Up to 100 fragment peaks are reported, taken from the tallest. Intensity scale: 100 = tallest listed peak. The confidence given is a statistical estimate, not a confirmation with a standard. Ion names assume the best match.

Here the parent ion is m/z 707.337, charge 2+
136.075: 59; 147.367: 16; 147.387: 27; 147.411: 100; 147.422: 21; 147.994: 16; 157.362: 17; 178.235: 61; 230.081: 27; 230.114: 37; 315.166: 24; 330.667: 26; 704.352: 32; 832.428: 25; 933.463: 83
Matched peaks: 704.352 is y8, 832.428 is y10, 933.463 is y11, 315.166 is y7-18^2+, 230.114 is int(TGA), 136.075 is imm Y
Proposed peptide: GIYM(+15.99)TGAGSDGAAVK
Confidence: about even
Also possible: none found
Neutral mass: 1412.659 Da

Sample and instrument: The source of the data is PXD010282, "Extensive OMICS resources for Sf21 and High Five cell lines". The study covers Spodoptera frugiperda and Trichoplusia ni. Proteins were cut into peptides with trypsin. Processing: isotope clusters collapsed and converted to charge 1; other peaks left as measured.